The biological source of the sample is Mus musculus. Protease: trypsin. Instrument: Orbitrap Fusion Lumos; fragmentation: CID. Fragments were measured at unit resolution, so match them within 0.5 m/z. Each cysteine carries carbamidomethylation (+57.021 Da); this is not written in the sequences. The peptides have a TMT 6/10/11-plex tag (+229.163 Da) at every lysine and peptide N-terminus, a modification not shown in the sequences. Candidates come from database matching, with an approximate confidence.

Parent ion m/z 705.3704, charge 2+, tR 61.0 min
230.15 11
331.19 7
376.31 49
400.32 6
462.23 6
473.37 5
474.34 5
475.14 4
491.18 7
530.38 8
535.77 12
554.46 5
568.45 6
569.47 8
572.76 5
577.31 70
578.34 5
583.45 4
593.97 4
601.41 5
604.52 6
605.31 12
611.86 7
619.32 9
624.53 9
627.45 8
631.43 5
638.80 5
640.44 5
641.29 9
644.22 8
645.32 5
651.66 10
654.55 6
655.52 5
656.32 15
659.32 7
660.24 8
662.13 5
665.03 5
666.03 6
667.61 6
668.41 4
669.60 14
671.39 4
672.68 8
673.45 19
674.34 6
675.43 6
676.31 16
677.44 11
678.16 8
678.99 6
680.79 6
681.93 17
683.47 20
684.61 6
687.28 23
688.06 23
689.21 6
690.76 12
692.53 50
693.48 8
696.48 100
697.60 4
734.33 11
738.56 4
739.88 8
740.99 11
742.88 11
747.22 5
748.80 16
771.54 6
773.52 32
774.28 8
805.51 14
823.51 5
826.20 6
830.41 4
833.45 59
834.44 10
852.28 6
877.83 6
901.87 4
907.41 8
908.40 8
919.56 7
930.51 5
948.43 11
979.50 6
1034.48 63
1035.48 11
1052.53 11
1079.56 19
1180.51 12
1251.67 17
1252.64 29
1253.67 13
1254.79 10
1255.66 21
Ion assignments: 376.31 (y1), 605.31 (y3), 734.33 (y4), 833.45 (y5), 948.43 (y6), 1079.56 (y7), 331.19 (b1), 462.23 (b2), 577.31 (b3), 676.31 (b4), 805.51 (b5), 919.56 (b6), 1034.48 (b7), 473.37 (y2-H2O), 474.34 (y2-NH3), 930.51 (y6-H2O), 696.48 (precursor-H2O 2+), 578.34 (b3 iso1), 834.44 (y5 iso1), 1035.48 (b7 iso1)
Putative peptide: TMDVENDK (99%)
PTMs: only the fixed ones; Theoretical neutral mass: 1408.7274 Da; Precursor error: -0.8 ppm; Intensity explained: 39%; Cleavages seen: 7 of 7; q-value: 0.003; Protein match: Myosin-1 (Myh1, Q5SX40); Taxon: Mus musculus; Cleavage: one end was not made by the enzyme